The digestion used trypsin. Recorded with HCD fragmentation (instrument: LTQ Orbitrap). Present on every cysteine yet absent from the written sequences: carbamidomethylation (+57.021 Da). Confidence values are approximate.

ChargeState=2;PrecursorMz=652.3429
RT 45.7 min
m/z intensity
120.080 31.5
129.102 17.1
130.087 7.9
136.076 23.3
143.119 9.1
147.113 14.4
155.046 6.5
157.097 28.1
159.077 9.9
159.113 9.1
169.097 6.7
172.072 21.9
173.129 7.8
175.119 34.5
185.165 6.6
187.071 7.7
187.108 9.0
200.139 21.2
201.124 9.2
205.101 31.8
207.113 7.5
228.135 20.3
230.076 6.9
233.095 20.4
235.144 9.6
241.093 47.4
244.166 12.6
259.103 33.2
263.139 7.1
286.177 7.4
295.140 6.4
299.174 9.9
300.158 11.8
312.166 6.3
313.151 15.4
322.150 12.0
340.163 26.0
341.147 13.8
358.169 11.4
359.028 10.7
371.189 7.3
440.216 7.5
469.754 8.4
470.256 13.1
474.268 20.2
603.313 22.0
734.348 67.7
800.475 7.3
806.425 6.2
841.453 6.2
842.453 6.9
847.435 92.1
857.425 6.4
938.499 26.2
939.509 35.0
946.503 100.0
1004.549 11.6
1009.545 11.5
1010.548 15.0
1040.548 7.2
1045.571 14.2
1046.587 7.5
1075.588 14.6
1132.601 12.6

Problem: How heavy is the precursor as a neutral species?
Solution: The m/z less the proton mass (1.00728), all multiplied by 2, is 1302.671 Da.

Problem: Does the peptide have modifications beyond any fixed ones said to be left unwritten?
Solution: The answer is no.

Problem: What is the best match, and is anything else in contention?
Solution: GNSVVLMEALDR
Confidence: 0.99

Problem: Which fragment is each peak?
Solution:
- y1, 175.119
- y4, 474.268
- y5, 603.313
- y6, 734.348
- y7, 847.435
- y8, 946.503
- y9, 1045.571
- y10, 1132.601
- b2, 172.072
- b3, 259.103
- b4, 358.169
- b2-NH3, 155.046
- b3-H2O, 241.093
- b4-H2O, 340.163
- b4-NH3, 341.147
- b5-NH3, 440.216
- int. SV-CO, 159.113
- int. SV-H2O, 169.097
- int. SV, 187.108
- int. SVV, 286.177
- int. ALD, 300.158

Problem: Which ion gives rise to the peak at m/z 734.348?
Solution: The annotation at m/z 734.348 is y6, which stands for the last 6 residues (MEALDR), charge 1+.

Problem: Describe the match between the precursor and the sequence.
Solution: Using the theoretical m/z of 652.3374, one obtains an error of +8.5 ppm.